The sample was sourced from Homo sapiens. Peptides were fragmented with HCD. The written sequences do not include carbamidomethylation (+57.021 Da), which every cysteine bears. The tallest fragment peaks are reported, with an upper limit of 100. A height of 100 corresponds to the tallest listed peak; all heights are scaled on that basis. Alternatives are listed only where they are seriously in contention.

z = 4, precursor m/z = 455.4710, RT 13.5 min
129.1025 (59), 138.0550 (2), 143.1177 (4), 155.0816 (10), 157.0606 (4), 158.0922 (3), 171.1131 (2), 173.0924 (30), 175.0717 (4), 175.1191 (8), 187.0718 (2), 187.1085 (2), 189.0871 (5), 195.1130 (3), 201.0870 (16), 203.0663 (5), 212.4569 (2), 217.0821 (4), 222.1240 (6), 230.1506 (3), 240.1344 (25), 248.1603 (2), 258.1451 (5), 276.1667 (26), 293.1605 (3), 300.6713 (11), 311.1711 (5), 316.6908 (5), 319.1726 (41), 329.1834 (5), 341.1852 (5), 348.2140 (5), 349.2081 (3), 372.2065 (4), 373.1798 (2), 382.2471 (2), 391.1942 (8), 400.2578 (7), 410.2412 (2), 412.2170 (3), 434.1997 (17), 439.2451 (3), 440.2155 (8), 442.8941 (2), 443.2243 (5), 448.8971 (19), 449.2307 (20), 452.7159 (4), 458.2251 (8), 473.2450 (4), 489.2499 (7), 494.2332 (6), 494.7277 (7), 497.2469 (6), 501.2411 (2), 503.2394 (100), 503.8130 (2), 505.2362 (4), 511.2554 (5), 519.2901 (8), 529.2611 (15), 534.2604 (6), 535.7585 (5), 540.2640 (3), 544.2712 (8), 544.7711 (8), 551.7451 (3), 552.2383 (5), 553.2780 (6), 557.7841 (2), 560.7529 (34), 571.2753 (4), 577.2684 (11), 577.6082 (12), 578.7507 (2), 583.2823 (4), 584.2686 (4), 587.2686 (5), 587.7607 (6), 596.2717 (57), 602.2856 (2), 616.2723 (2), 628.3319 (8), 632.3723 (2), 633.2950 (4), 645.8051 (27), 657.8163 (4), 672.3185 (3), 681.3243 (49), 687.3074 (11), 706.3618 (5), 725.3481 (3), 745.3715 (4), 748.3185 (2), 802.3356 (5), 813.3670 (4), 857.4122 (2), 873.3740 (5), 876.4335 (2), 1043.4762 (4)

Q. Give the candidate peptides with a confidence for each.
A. AEEKAVADTRDQADGSR [near certain, 99%]

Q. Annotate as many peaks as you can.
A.
- 143.1177: internal AV-CO
- 158.0922: y1-NH3
- 171.1131: internal AV
- 173.0924: a2
- 175.1191: y1
- 187.0718: internal AD
- 189.0871: internal DT-CO
- 201.0870: b2
- 217.0821: internal DT
- 230.1506: internal EK-CO
- 240.1344: internal EK-H2O
- 258.1451: internal EK
- 311.1711: internal EKA-H2O
- 319.1726: y3
- 329.1834: internal EKA
- 341.1852: b7-H2O++
- 434.1997: y4
- 440.2155: b4-H2O
- 452.7159: y8++
- 458.2251: b4
- 494.2332: y9-H2O++
- 494.7277: y9-NH3++
- 497.2469: y14+++
- 501.2411: internal TRDQ
- 503.2394: y9++
- 505.2362: y5
- 511.2554: b5-H2O
- 529.2611: b5
- 540.2640: y15+++
- 551.7451: y10-H2O++
- 552.2383: y10-NH3++
- 560.7529: y10++
- 583.2823: y16+++
- 587.2686: y11-H2O++
- 587.7607: y11-NH3++
- 596.2717: y11++
- 616.2723: y6-NH3
- 628.3319: b6
- 633.2950: y6
- 645.8051: y12++
- 657.8163: b12++
- 672.3185: y13-H2O++
- 681.3243: y13++
- 745.3715: y14++
- 748.3185: y7

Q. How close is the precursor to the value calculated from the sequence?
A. theoretical_mz=455.4699; error=+2.5 ppm.

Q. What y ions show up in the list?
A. y1, y3, y4, y5, y6, y7, y8, y9, y10, y11, y12, y13, y14, y15 and y16.